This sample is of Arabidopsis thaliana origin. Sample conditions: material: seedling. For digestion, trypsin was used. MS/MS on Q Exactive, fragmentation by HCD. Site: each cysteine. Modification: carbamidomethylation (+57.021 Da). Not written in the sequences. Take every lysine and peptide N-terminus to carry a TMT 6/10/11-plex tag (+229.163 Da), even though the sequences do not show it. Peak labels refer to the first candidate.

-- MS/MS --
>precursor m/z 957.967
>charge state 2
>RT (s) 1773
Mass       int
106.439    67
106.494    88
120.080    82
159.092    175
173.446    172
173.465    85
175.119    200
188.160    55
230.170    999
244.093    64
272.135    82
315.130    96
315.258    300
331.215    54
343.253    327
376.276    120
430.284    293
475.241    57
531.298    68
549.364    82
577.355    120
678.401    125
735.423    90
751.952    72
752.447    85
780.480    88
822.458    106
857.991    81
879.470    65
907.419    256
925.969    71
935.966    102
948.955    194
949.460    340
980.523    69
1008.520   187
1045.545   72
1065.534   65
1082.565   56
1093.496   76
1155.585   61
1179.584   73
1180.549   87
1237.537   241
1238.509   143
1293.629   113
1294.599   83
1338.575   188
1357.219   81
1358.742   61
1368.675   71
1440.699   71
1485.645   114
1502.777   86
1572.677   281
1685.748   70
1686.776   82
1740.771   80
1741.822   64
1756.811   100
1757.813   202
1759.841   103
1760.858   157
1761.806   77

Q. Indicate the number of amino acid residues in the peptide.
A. Peptide length = 16 residues.

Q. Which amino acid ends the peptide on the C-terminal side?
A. Arginine, symbol R.

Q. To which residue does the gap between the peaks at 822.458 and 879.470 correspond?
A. Delta = 57.012; match: glycine (G) (residue mass 57.021).

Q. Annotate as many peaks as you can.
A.
- 175.119: y1 +R
- 475.241: y3 +WN
- 907.419: y8
- 1093.496: y10 +GE
- 1237.537: y12 +GS
- 1338.575: y13 +T
- 1485.645: y14 +F
- 1572.677: y15 +S
- 343.253: b1 +L
- 430.284: b2 +S
- 577.355: b3 +F
- 678.401: b4 +T
- 735.423: b5 +G
- 822.458: b6 +S
- 879.470: b7 +G
- 1008.520: b8 +E
- 1065.534: b9 +G
- 1179.584: b10 +N
- 1293.629: b12 +GG
- 1440.699: b13 +F
- 272.135: y2-NH3
- 315.258: a1
- 549.364: a3
- 980.523: a8
- 948.955: parent-H2O 2+
- 949.460: parent-NH3 2+
- 244.093: int GEG
- 120.080: F immonium
- 159.092: W immonium
- 230.170: intact tag

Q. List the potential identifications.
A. LSFTGSGEGNGGFWNR
How sure: near certain
Other possibilities: -

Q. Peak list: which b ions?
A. b1, b2, b3, b4, b5, b6, b7, b8, b9, b10, b12 and b13.

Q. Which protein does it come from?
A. Thioredoxin reductase 2 (NTR2, Q39242), residues 177 to 192; the same sequence is also encoded elsewhere (other genes: 5).

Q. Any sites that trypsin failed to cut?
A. No.